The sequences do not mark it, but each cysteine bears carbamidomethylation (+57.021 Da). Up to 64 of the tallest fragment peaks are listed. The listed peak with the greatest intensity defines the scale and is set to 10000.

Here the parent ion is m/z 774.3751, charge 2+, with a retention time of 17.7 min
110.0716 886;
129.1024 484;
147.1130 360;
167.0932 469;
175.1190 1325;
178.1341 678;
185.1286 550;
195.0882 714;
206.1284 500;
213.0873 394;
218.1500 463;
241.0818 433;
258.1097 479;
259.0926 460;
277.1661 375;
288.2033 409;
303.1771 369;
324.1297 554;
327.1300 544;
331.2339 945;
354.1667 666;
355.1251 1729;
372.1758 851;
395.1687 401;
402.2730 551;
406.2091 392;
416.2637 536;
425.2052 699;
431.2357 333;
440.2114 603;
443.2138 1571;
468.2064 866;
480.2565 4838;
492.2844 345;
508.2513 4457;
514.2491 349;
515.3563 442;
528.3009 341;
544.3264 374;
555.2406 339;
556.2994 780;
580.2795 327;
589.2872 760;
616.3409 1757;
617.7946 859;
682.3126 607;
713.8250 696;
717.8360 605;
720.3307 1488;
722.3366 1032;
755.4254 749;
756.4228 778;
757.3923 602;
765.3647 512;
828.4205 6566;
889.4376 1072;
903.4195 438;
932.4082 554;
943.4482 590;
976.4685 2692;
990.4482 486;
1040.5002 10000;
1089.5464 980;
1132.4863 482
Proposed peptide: LAEGHPDPDAELQR
Confidence in the match: very strong
Competing matches: none close
Mods: none; Error: -1.3 ppm; Intensity explained: 61%; Protein match: RNA-binding protein 25 (RBM25, P49756); Protein positions: 551-564; Taxon: Homo sapiens; Precursor neutral mass: 1546.736 Da
Fragment annotation:
1040.5002 y_9
828.4205 y_7
480.2565 a_5
508.2513 b_5
616.3409 y_5
720.3307 b_7
175.1190 y_1
110.0716 immonium H
617.7946 y_11^2+
589.2872 y_10^2+
195.0882 GH internal
682.3126 y_12^2+
717.8360 y_13^2+
943.4482 y_8
324.1297 EGH internal
932.4082 b_9
185.1286 b_2
416.2637 y_3
765.3647 prec-H2O^2+
1132.4863 b_11
258.1097 AEG internal
167.0932 GH-CO internal
395.1687 AEGH internal
213.0873 PD internal
303.1771 y_2
580.2795 y_10-H2O^2+

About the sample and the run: The sample derives from Homo sapiens. Sample details: run type: fraction series; strain: Hep3B; material: cells; health: hepatocellular carcinoma; method: Q Exactive, data-dependent LC-MS/MS; fraction: fraction 16. Ions fragmented via HCD.